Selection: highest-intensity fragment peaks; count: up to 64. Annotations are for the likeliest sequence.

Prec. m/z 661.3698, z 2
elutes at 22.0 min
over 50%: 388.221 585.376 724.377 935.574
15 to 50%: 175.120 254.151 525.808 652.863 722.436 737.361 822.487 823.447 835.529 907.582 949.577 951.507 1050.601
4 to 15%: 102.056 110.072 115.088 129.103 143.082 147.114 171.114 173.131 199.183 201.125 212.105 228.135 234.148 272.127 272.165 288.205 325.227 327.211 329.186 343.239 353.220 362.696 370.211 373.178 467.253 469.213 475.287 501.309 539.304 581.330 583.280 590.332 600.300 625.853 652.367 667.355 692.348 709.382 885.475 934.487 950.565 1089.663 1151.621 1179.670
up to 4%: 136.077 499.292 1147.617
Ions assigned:
102.056 E immonium
110.072 H immonium
115.088 a2
143.082 b2
173.131 int. SI-28
175.120 y1
201.125 int. SI
228.135 int. NL
272.127 b3
288.205 y2
329.186 int. TNL
373.178 b4
469.213 b5-18
475.287 y8^2+
525.808 y9^2+
581.330 y10-18^2+
583.280 b6-17
585.376 y5
590.332 y10^2+
600.300 b6
625.853 y11^2+
652.367 prec-18^2+
652.863 prec-17^2+
722.436 y6
737.361 b7
835.529 y7
949.577 y8
1050.601 y9
1147.617 b11
1179.670 y10
Suggested sequence: AAETNLHPSILR
Reliability: 99%
PTMs: none
Error: +7.6 ppm
Explained intensity: 47%
Backbone bonds with an ion: 9 of 11
Peptide ends: one end was not made by the enzyme
Residues whose order the peaks leave open: P8-I10

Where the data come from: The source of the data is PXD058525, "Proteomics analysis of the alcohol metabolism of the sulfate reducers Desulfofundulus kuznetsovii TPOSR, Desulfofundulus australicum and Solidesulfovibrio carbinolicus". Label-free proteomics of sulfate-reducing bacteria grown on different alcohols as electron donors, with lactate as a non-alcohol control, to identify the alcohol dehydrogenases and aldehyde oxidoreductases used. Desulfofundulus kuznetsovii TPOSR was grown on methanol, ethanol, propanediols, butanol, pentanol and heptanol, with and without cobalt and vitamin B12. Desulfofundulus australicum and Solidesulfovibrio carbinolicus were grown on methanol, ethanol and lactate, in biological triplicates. Enzyme used for proteolysis: trypsin. Acquisition details: instrument Orbitrap Exploris 480, fragmentation HCD.